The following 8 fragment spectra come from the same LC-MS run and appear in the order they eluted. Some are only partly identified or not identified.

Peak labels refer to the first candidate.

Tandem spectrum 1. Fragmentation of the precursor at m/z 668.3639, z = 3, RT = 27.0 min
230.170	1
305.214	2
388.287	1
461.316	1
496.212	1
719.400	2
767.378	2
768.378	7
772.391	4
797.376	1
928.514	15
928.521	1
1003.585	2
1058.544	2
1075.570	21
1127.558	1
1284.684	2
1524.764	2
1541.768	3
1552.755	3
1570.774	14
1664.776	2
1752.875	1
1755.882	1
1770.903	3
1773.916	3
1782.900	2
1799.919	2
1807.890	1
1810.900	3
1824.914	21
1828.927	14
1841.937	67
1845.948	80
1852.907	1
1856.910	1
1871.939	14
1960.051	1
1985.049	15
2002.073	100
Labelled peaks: no assignments
ID: no reliable match
Measured neutral mass: 2002.070 Da

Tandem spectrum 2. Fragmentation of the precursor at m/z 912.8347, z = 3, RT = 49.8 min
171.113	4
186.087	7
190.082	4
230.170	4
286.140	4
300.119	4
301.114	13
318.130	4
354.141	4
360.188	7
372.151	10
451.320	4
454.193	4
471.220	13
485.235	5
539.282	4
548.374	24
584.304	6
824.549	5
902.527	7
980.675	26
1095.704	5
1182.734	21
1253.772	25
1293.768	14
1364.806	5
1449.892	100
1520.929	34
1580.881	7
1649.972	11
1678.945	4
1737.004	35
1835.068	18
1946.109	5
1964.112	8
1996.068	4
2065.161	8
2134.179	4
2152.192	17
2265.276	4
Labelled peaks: 1449.892 y(8)+, 1737.004 y(11)+, 1520.929 y(9)+, 980.675 y(3)+, 1253.772 y(6)+, 548.374 y(2)+, 1182.734 y(5)+, 471.220 b(5)+, 301.114 internal DGQ, 1649.972 y(10)+, 372.151 internal ADGQ, 902.527 internal PVASDK[TMTpro], 186.087 internal GQ, 584.304 b(6)+, 1095.704 y(4)+, 286.140 b(3)+, 454.193 b(5)-NH3+, 171.113 b(2)+, 451.320 y(1)+, 318.130 internal STE, 300.119 internal STE-H2O
ID: VADGQISTEVSEAPVASDK[TMTpro]PK[TMTpro] (0.99)
Monoisotopic mass: 2735.4838 Da; Precursor error: -0.6 ppm; Bond coverage: 14 of 20; Measured neutral mass: 2735.482 Da

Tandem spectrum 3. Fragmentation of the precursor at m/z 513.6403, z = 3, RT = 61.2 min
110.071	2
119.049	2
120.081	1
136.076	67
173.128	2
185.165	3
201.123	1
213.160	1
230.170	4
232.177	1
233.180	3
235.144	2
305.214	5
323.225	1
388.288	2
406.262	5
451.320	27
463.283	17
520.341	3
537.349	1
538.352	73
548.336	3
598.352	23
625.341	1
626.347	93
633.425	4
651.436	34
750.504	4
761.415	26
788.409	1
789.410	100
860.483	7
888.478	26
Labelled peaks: 789.410 b(4)+, 626.347 b(3)+, 538.352 y(2)+, 136.076 immonium Y, 651.436 y(3)+, 451.320 y(1)+, 888.478 b(5)+, 761.415 a(4)+, 598.352 a(3)+, 463.283 b(2)+, 860.483 a(5)+, 406.262 b(1)+, 305.214 intact tag, 633.425 y(3)-H2O+, 750.504 y(4)+, 185.165 internal VL-CO, 520.341 y(2)-H2O+, 173.128 internal LS-CO, 201.123 internal LS, 213.160 internal VL
ID: [TMTpro]-TGYYVLSK[TMTpro] (0.99)
Monoisotopic mass: 1537.9001 Da; Precursor error: -0.7 ppm; Bond coverage: 7 of 7; Measured neutral mass: 1537.899 Da; Cleavage: one end was not made by the enzyme

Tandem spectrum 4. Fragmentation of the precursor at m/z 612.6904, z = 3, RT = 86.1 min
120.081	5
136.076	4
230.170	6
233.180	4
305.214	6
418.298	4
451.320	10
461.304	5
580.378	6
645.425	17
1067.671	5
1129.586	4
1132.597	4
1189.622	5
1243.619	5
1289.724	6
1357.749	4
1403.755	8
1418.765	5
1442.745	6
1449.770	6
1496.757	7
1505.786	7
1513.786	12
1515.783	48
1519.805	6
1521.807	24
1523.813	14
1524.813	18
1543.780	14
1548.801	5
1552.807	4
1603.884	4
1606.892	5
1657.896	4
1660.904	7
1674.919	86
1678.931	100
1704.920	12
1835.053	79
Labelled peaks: no assignments
ID: not identified
Measured neutral mass: 1835.049 Da

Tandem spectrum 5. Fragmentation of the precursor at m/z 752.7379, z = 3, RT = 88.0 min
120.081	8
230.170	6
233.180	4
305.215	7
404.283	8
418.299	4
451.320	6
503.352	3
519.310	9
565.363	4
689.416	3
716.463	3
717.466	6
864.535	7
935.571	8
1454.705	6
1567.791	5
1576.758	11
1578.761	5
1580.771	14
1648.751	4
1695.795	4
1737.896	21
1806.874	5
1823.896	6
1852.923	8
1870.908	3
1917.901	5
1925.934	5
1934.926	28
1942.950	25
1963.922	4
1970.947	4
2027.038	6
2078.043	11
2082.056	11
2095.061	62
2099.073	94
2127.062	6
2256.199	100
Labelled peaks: no assignments
ID: unidentified
Measured neutral mass: 2255.192 Da

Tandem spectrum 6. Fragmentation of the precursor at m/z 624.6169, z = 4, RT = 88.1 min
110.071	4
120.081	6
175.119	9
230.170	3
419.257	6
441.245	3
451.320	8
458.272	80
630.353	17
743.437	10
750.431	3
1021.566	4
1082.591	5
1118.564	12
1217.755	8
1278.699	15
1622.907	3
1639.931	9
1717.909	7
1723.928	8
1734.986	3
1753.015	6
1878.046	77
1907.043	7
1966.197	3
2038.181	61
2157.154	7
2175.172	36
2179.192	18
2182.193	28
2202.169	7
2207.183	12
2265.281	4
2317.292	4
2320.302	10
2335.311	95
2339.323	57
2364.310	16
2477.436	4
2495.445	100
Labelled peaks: 2495.445 parent+, 458.272 y(4)+, 2038.181 b(14)+, 630.353 b(4)+, 1278.699 b(10)+, 743.437 b(5)+, 1639.931 y(12)+, 175.119 y(1)+, 1217.755 y(8)+, 1753.015 y(13)+, 419.257 b(2)+, 1622.907 y(12)-NH3+, 441.245 y(4)-NH3+
ID: [TMTpro]-GGPNIITLADIVK[TMTpro]DPVSR with a sodium ion in place of a proton (+21.982 Da); the site is not settled (0.40)
Measured neutral mass: 2494.438 Da

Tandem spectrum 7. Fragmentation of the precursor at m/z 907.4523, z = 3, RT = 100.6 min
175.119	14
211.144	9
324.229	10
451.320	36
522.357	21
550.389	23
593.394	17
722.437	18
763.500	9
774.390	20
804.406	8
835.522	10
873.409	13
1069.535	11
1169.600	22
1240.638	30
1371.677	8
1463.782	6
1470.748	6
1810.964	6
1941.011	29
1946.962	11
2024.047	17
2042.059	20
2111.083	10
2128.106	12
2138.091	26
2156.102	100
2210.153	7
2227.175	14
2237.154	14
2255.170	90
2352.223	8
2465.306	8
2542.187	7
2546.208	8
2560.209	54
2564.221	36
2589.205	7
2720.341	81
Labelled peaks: 2720.341 parent+, 774.390 y(6)+, 175.119 y(1)+, 1946.962 b(14)+
ID: [TMTpro]-FMLVLASNQPEQFDWAINDR + a sodium ion in place of a proton (+21.982 Da) (site open) (0.40)
Measured neutral mass: 2719.335 Da

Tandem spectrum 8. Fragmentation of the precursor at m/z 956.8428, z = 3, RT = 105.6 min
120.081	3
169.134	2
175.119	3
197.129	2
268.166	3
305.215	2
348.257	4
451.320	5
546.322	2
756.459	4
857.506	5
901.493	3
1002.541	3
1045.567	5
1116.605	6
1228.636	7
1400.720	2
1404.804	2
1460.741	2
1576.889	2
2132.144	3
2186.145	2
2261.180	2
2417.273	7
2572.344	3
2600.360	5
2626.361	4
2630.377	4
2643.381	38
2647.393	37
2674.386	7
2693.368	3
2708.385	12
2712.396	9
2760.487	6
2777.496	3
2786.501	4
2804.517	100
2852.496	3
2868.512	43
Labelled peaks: 2868.512 parent+, 2417.273 y(23)+, 1228.636 y(11)+, 901.493 y(8)+, 175.119 y(1)+, 2132.144 y(20)+, 1002.541 y(9)+, 1576.889 b(13)-CH4SO+, 2261.180 y(21)+, 305.215 intact tag, 1400.720 y(13)+, 1404.804 b(11)-CH4SO+
ID: [TMTpro]-M[Oxidation]GVEAVLALLEATPETPAC[Carbamidomethyl]VVSLR plus a sodium ion in place of a proton (+21.982 Da), site not determined (0.40)
Measured neutral mass: 2867.507 Da

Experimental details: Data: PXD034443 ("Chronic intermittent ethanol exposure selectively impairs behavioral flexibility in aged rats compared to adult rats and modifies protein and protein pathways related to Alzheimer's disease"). The material is from Rattus norvegicus. Recorded for this sample: material: hippocampus; time: aged (70 weeks old at start); tmt mix: ethanol gavage and water gavage rats; fraction: 15. Cleavage enzyme: trypsin. Instrument of acquisition: Q Exactive HF.